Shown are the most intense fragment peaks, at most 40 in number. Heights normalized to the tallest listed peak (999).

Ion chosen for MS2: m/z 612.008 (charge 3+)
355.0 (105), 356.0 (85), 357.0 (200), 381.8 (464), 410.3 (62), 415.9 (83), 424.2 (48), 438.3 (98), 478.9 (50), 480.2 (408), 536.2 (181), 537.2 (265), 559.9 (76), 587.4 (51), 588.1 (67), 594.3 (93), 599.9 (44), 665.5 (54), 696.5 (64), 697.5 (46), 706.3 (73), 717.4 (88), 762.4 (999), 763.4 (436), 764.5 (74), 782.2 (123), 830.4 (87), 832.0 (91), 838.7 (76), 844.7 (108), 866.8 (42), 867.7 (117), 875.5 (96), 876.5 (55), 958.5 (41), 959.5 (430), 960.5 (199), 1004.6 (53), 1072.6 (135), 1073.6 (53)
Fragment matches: no ion series assigned
Possible identities: no reliable match

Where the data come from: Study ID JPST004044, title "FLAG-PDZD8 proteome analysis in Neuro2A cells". The origin of the sample is Mus musculus. Recorded for this sample: strain: Neuro2A; material: cells; extract: FLAG immunoprecipitate. The protein sample was treated with trypsin for digestion. MS used: LTQ Orbitrap. Fragment m/z values are accurate only to about 0.5.